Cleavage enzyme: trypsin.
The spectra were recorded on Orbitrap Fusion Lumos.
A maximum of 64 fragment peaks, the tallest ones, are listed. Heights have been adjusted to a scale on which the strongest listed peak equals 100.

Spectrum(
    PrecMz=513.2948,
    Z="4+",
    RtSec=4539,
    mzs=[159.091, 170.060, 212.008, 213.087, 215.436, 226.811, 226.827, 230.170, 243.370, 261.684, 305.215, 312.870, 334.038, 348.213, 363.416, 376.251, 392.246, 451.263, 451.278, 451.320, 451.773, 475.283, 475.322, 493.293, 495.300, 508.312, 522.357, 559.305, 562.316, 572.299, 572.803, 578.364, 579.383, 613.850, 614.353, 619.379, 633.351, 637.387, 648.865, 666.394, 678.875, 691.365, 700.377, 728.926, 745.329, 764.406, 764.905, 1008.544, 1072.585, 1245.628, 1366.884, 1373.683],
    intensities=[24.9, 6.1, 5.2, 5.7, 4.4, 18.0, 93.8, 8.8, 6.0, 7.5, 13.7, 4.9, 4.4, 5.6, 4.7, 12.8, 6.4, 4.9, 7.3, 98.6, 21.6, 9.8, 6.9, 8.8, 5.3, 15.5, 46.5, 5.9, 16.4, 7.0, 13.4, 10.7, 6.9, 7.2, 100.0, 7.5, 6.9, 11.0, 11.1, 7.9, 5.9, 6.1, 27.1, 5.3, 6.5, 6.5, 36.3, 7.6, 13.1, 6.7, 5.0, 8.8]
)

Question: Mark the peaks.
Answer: y1+ +K(tmtpro) 451.32, y2+ +A 522.36, y2++ 261.68, y3+ +D 637.39, b1+ +(tmtpro)-A 376.25, b3+ +AD 562.32, b4+ +A 633.35, b6++ +LR 451.77, b7++ +L 508.31, b9++ +PD 614.35, b11++ +WD 764.91, y3-H2O+ 619.38, int(PD) 213.09, immonium W 159.09, whole tag 305.22

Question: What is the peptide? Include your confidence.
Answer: (tmtpro)-AADALRLPDWDAK(tmtpro) (prob. 99%)